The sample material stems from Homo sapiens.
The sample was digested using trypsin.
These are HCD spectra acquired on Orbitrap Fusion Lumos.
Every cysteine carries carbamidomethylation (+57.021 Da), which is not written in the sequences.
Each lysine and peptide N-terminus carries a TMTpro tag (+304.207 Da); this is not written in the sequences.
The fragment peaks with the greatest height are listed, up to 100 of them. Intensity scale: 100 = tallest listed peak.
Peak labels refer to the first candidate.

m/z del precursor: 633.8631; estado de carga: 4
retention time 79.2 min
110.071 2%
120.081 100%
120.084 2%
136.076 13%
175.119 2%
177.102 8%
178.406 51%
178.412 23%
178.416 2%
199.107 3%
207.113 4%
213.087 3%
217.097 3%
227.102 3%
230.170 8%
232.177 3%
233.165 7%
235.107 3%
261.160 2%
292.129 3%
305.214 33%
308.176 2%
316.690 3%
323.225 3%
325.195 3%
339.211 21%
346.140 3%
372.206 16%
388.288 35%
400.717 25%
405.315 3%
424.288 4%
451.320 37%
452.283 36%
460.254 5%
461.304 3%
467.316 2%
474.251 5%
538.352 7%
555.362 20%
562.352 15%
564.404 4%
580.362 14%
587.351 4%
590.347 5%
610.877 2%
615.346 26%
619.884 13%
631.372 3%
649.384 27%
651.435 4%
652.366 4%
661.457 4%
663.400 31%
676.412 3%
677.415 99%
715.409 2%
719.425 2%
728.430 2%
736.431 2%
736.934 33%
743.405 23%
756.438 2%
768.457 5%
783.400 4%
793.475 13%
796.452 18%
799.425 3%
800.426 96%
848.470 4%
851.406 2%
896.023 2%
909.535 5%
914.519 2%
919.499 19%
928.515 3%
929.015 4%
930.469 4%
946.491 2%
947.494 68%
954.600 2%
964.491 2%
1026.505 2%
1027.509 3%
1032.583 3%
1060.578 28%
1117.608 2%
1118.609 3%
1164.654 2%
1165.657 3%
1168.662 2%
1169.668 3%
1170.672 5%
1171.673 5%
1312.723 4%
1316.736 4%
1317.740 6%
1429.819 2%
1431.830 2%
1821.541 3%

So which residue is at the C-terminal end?
Residue: lysine (K).

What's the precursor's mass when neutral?
The expression (m/z − 1.00728) × 4 evaluates to 2531.423 Da.

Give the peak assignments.
- y1, 451.320
- y2, 580.362
- y3, 677.415
- y3 2+, 339.211
- y4 2+, 555.362
- y5 2+, 619.884
- y6 2+, 663.400
- y7 2+, 736.934
- y8 2+, 793.475
- b1, 452.283
- b2, 615.346
- b3, 743.405
- b4, 800.426
- b5, 947.494
- b6, 1060.578
- b10 2+, 928.515
- y2-H2O, 562.352
- y5-H2O 2+, 610.877
- b4-NH3, 783.400
- b5-NH3, 930.469
- a1, 424.288
- a2, 587.351
- a3, 715.409
- a5, 919.499
- a6, 1032.583
- internal PE-CO, 199.107
- internal FS-CO, 207.113
- internal FS-H2O, 217.097
- internal PE, 227.102
- internal FL-CO, 233.165
- internal FS, 235.107
- internal FL, 261.160
- internal YQ, 292.129
- internal SEK-H2O, 631.372
- internal SEK, 649.384
- internal FSEK, 796.452
- F immonium, 120.081
- Y immonium, 136.076
- whole tag, 305.214
- b10 2+ 13C, 929.015

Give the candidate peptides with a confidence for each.
FYQGFLFSEKPEK
Assignment confidence: very high, 99%